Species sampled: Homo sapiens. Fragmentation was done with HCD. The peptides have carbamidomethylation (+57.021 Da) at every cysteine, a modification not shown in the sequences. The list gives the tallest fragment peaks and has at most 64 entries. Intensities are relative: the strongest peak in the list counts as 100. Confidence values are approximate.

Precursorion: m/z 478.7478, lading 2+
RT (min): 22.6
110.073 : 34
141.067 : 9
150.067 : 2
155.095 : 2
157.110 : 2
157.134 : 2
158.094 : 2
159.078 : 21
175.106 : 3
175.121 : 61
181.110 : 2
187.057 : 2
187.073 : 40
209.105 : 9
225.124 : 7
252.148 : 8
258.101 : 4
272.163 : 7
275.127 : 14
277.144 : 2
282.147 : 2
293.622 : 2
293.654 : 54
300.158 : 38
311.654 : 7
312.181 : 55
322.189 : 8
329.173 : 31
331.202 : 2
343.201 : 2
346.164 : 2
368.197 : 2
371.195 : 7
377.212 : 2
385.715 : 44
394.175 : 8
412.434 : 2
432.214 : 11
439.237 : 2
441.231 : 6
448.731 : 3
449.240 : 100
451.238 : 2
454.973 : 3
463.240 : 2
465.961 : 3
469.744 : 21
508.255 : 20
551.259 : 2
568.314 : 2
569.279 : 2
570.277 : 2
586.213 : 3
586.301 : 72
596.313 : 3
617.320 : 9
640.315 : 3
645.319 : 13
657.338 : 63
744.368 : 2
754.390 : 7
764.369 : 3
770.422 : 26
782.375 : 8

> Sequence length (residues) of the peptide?
The peptide has 8 residues.

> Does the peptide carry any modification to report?
The answer is no.

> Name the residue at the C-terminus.
Arginine, written R.

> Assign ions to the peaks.
110.073: imm H | 157.110: y1-H2O | 158.094: y1-NH3 | 159.078: a2 | 175.121: y1 | 181.110: internal AH-CO | 187.073: b2 | 209.105: internal AH | 272.163: a3 | 275.127: internal HH | 282.147: b3-H2O | 293.654: y4++ | 300.158: b3 | 312.181: y2 | 322.189: internal LAH | 329.173: y5++ | 343.201: a4 | 346.164: internal AHH | 371.195: b4 | 385.715: y6++ | 432.214: y3-NH3 | 441.231: y7-H2O++ | 449.240: y3 | 469.744: parent-H2O++ | 508.255: b5 | 569.279: y4-NH3 | 586.301: y4 | 617.320: a6 | 640.315: y5-NH3 | 645.319: b6 | 657.338: y5 | 764.369: b7-H2O | 770.422: y6 | 782.375: b7

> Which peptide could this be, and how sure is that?
GELAHHHR (99%)